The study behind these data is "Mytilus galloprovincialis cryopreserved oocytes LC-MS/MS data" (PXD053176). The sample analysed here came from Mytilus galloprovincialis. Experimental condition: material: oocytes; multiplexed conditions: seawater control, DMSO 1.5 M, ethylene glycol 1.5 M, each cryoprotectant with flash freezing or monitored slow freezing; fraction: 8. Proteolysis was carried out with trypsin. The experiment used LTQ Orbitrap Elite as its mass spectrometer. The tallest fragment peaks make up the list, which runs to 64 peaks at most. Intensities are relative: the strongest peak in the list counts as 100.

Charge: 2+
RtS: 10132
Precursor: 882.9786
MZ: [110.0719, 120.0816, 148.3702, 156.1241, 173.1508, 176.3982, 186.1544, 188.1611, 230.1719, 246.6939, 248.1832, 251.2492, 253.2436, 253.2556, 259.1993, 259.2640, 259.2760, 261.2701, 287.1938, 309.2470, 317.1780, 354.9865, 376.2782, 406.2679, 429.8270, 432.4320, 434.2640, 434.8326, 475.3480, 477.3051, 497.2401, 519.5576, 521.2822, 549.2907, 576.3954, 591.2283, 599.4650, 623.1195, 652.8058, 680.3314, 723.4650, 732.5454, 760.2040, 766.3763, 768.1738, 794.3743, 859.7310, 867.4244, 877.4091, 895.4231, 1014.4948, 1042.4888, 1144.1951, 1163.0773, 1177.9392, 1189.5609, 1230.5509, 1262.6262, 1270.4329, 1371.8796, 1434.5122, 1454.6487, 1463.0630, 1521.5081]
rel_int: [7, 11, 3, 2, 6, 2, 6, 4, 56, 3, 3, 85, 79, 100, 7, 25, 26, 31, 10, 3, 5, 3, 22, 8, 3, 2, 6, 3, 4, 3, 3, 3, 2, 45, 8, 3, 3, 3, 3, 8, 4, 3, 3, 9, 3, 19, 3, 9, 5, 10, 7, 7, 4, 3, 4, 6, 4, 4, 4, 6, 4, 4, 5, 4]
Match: [TMT6plex]-GFDMNTFFTVK[TMT6plex] (confidence 0.99)
PTMs: a TMT 6/10/11-plex tag on the N-terminus and a TMT 6/10/11-plex tag on K11
Precursor error: +5.9 ppm
From protein: C-type lectin domain-containing protein (MGAL_10B036601, A0A8B6CIV9)
Position in protein: 130-140
Species: Mytilus galloprovincialis
Order not fixed by the main ion series: none
Identified fragments:
120.0816: imm. F
230.1719: intact tag
259.1993: a1
287.1938: b1
376.2782: y1
406.2679: a2
434.2640: b2
475.3480: y2
497.2401: int TFFT
549.2907: b3
576.3954: y3
680.3314: b4
723.4650: y4
766.3763: a5
794.3743: b5
867.4244: a6
877.4091: b6-18
895.4231: b6
1014.4948: a7
1042.4888: b7
1189.5609: b8